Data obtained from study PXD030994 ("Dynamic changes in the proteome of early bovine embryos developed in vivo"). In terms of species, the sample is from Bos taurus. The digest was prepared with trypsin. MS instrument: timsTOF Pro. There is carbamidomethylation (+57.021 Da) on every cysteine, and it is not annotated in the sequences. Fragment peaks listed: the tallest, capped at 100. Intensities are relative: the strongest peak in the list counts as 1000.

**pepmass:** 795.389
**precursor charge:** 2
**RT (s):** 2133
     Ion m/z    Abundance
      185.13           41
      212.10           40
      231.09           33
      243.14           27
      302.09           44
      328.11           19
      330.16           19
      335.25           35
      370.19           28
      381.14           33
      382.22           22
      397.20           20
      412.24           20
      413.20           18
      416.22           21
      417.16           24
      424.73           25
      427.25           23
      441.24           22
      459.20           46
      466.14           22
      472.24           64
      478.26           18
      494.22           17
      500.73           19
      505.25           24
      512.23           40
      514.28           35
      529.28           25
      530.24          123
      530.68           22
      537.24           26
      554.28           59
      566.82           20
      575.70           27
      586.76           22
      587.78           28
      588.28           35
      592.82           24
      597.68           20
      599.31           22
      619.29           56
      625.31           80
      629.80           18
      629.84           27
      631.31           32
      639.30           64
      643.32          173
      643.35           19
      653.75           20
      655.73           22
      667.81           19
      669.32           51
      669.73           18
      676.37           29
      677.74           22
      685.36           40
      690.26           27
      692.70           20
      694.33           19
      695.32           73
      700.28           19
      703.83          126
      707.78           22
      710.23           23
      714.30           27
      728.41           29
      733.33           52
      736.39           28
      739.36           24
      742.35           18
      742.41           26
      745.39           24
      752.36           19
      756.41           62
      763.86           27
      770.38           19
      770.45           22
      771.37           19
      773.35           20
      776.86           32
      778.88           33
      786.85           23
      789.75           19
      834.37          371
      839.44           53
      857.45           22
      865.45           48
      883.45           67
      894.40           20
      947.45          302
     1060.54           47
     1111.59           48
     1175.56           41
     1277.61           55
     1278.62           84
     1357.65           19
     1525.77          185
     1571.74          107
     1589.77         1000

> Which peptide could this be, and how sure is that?
ALETDLLTNM[Oxidation]HTSK, 99%

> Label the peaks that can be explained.
472.24 → y4
619.29 → y5
733.33 → y6
834.37 → y7
947.45 → y8
1060.54 → y9
1175.56 → y10
588.28 → y10^2
185.13 → b2
530.24 → b5
643.32 → b6
756.41 → b7
857.45 → b8
669.32 → y6-CH4SO
883.45 → y8-CH4SO
629.80 → y11-H2O^2
694.33 → y12-H2O^2
397.20 → b4-H2O
512.23 → b5-H2O
625.31 → b6-H2O
839.44 → b8-H2O
728.41 → a7
1589.77 → parent
330.16 → internal TDL
459.20 → internal LETD